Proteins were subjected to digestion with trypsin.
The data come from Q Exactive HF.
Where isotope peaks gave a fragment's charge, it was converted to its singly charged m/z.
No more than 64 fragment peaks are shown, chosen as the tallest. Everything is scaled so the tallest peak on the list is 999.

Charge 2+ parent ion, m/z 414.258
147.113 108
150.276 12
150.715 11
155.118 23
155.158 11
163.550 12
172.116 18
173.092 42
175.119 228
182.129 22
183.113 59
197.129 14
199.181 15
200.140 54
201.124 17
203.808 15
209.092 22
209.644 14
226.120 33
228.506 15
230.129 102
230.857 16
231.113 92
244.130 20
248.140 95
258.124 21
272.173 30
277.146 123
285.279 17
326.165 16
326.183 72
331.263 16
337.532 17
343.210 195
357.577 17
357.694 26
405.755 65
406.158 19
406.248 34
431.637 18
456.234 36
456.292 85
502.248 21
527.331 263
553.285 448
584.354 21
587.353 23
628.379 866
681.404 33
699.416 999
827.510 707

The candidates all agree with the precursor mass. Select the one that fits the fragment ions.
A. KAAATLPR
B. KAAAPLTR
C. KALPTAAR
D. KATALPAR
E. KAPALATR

The answer is D. Per candidate, the matched b and y ions number 5 for A, 4 for B, 4 for C, 7 for D and 4 for E.

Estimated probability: 0.99
Identified fragments: {"699.416": "y7", "628.379": "y6", "827.510": "p", "527.331": "y5", "175.119": "y1", "343.210": "y3", "456.292": "y4", "326.183": "y3-NH3", "183.113": "b2-NH3", "200.140": "b2", "173.092": "AT internal", "681.404": "y7-H2O", "226.120": "ATA-H2O internal", "182.129": "b2-H2O", "244.130": "ATA internal"}